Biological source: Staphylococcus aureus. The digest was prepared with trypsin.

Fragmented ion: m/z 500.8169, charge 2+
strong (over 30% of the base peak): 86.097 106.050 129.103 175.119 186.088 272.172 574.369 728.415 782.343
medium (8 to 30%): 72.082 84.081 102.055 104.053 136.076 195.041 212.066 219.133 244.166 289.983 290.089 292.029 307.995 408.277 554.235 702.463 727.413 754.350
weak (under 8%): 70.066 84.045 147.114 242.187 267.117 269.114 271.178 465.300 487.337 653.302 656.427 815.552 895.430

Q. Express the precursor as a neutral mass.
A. The expression (m/z − 1.00728) × 2 evaluates to 999.619 Da.

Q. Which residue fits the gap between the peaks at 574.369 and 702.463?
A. Gap of 128.094 observed, consistent with residue mass 128.095 for lysine (K).

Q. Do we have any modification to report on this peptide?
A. No.

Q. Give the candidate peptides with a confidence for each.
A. {"ANIKSAIKR": 0.99}

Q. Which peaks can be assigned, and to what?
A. 175.119 y1 | 487.337 y4 | 574.369 y5 | 702.463 y6 | 815.552 y7 | 408.277 y7(2+) | 465.300 y8(2+) | 186.088 b2 | 271.178 a3 | 84.081 imm(K-17) | 86.097 imm(L/I)

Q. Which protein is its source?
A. Small ribosomal subunit protein bS20 (rpsT, Q99TR3), residues 2 to 10.

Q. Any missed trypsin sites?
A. n = 2; after K4 and K8.

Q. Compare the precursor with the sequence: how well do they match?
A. By calculation the m/z is 500.8167, which means an error of +0.3 ppm.